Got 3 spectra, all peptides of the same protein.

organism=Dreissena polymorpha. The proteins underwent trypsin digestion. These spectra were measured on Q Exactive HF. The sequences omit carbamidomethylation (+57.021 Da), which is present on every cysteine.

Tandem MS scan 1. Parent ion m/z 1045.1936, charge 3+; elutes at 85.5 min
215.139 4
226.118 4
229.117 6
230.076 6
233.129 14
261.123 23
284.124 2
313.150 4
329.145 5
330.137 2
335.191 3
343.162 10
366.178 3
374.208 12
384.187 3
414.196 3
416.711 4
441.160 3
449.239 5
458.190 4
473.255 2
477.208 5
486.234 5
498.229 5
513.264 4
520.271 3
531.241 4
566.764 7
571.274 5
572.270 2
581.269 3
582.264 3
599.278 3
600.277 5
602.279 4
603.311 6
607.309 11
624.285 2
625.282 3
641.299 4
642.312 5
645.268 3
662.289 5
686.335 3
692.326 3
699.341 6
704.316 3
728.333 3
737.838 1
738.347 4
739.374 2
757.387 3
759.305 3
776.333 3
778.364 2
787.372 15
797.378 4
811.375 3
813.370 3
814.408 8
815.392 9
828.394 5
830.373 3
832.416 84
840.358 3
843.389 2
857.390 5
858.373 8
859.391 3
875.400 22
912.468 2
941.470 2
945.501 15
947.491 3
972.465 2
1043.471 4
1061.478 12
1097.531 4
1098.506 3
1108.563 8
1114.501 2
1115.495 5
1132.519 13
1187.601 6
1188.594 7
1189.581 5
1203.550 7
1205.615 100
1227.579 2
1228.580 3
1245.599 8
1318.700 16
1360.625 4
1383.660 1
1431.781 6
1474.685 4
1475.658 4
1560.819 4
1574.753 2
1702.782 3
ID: FSGGQGQNVWALDNVEILPYLPQSANTSK
Match confidence: high, 99%
What each peak is: 226.12 PQ internal; 229.12 LD internal; 230.08 DN internal; 233.13 PY-28 internal; 261.12 PY internal; 313.15 PQS internal; 329.15 DNV internal; 335.19 y3; 343.16 LDN internal; 374.21 LPY internal; 384.19 PQSA internal; 414.20 ALDN internal; 416.71 y8^2; 449.24 y4; 458.19 DNVE internal; 473.26 y9^2; 477.21 b5; 486.23 WALD internal; 498.23 PQSAN internal; 520.27 y5; 599.28 PQSANT internal; 603.31 y11^2; 607.31 y6; 645.27 b7-17; 662.29 b7; 759.31 b8-17; 776.33 b8; 814.41 y8-18; 815.39 y8-17; 832.42 y8; 857.39 b9-18; 858.37 b9-17; 875.40 b9; 945.50 y9; 1043.47 b10-18; 1061.48 b10; 1108.56 y10; 1114.50 b11-18; 1115.50 b11-17; 1132.52 b11; 1187.60 y11-18; 1188.59 y11-17; 1205.62 y11; 1227.58 b12-18; 1228.58 b12-17; 1245.60 b12; 1318.70 y12; 1360.63 b13; 1431.78 y13; 1560.82 y14; 1702.78 b16

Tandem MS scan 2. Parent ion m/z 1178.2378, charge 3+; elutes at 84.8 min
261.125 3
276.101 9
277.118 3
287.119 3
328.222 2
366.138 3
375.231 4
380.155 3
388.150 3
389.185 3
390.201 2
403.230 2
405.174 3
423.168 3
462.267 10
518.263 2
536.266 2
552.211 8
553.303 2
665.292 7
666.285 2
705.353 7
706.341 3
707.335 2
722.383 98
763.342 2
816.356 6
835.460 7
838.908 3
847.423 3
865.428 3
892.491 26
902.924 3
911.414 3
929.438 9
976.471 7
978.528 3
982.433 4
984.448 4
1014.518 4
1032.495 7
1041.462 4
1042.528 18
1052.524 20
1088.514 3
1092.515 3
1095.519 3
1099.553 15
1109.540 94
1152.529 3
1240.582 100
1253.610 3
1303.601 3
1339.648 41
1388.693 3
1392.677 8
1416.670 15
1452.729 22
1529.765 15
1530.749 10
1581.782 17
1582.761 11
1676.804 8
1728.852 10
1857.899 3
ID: LLTTESM(ox)HIGPGYIM(ox)QFELVMGCGLPYSSLR
Match confidence: high, 99%
What each peak is: 261.13 IM(ox) internal; 276.10 M(ox)Q internal; 277.12 FE internal; 328.22 b3; 375.23 y3; 389.19 IM(ox)Q internal; 390.20 FEL internal; 405.17 QFE internal; 423.17 M(ox)QF internal; 462.27 y4; 518.26 QFEL internal; 552.21 M(ox)QFE internal; 705.35 y6-17; 722.38 y6; 835.46 y7; 838.91 b15^2; 892.49 y8; 902.92 b16^2; 911.41 b8-18; 929.44 b8; 976.47 b17^2; 978.53 b9-64; 1032.50 b18-17^2; 1042.53 b9; 1052.52 y9; 1088.51 b19-18^2; 1092.52 y10-17; 1099.55 b10; 1109.54 y10; 1240.58 y11; 1253.61 b12; 1339.65 y12; 1388.69 a13; 1416.67 b13; 1452.73 y13; 1529.77 b14; 1581.78 y14; 1676.80 b15; 1728.85 y15

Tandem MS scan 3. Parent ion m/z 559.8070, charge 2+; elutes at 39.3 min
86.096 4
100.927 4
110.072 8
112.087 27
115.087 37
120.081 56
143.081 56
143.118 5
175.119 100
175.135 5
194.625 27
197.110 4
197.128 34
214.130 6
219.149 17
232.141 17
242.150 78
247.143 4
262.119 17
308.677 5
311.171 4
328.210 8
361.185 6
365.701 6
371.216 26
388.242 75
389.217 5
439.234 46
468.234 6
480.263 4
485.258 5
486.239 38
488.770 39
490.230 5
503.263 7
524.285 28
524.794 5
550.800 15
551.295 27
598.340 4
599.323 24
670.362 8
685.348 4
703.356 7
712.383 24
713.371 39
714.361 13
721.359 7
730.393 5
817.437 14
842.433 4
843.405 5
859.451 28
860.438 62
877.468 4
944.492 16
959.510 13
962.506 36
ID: AAVFNLDGRR
Match confidence: high, 99%
What each peak is: 86.10 imm(L/I); 112.09 imm(R-17); 115.09 a2; 120.08 imm(F); 143.08 b2; 175.12 y1; 214.13 GR internal; 219.15 VF-28 internal; 242.15 b3; 247.14 VF internal; 262.12 FN internal; 308.68 y5^2; 361.19 VFN internal; 365.70 y6^2; 371.22 y3-17; 388.24 y3; 389.22 b4; 439.23 y7^2; 485.26 y4-18; 486.24 b5-17; 488.77 y8^2; 490.23 FNLD internal; 503.26 b5; 524.29 y9^2; 550.80 p-18^2; 551.30 p-17^2; 598.34 b6-18; 599.32 b6-17; 712.38 y6-18; 730.39 y6; 859.45 y7-18; 860.44 y7-17; 877.47 y7; 944.49 b9; 959.51 y8-17

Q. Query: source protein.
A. Reelin (DPMN_004902, A0A9D4RW06).

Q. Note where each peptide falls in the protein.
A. FSGGQGQNVWALDNVEILPYLPQSANTSK (656-684), AAVFNLDGRR (860-869), LLTTESMHIGPGYIMQFELVMGCGLPYSSLR (1028-1058).

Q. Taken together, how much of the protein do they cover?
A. Residues covered: 70; residues in the protein: 1178; coverage: 6%.